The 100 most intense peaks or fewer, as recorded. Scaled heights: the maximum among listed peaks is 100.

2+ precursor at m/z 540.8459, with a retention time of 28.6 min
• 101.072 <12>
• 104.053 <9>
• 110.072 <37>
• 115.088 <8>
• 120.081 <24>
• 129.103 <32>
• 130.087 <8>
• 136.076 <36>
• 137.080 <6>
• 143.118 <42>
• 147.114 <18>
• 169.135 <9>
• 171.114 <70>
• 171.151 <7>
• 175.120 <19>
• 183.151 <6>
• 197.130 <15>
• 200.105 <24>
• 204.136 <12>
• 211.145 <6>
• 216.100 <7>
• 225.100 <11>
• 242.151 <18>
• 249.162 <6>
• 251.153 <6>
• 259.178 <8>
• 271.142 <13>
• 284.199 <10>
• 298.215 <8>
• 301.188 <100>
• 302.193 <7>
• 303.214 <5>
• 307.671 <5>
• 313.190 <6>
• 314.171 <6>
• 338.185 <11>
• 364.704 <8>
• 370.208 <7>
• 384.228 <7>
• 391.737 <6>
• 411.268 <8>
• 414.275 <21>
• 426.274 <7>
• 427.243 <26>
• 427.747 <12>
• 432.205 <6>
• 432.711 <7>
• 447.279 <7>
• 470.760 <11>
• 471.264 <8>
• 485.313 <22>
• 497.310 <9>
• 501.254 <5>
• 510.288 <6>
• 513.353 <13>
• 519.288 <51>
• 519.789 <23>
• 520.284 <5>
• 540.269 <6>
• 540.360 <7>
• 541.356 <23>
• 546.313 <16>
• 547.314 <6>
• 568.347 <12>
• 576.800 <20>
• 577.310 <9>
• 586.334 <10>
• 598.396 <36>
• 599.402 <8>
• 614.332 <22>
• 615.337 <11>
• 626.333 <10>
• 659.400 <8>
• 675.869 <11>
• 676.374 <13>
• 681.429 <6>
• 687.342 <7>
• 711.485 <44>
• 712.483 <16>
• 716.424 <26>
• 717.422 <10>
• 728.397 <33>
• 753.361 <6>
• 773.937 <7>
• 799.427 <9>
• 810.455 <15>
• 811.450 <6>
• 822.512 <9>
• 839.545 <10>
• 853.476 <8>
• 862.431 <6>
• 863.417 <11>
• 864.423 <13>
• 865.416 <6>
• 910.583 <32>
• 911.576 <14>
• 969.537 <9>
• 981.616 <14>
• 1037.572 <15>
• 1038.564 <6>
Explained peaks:
  147.114 y1+ +K
  204.136 y2+ +G
  301.188 y3+ +P
  414.275 y4+ +L
  485.313 y5+ +A
  598.396 y6+ +L
  711.485 y7+ +L
  839.545 y8+ +Q
  910.583 y9+ +A
  981.616 y10+ +A
  171.114 b2+ +VA
  242.151 b3+ +A
  370.208 b4+ +Q
  129.103 y1-H2O+
  130.087 y1-NH3+
  822.512 y8-NH3+
  447.279 y9-NH3++
  143.118 a2+
  271.142 internal AAQ
  298.215 internal LLA
  313.190 internal AQL
  384.228 internal AAQL
  426.274 internal AQLL
  101.072 immonium Q
  302.193 y3+ 13C
  599.402 y6+ 13C
  712.483 y7+ 13C
What it could be: {"VAAQLLALPGK": "99%"}
Elemental formula: C50H89N13O13
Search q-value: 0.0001
Residues whose order the peaks leave open: none

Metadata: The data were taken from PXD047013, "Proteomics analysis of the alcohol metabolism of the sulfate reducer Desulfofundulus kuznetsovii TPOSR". The sample was obtained from Desulfofundulus sp. TPOSR. Sample conditions: strain: TPOSR (DSM 110707); genome: GCF_011393055.1; material: cells; treatment: lactate (20 mM) as electron donor; time: mid-exponential phase. The enzyme used for digestion was trypsin. Spectra were recorded on Orbitrap Exploris 480 using HCD fragmentation.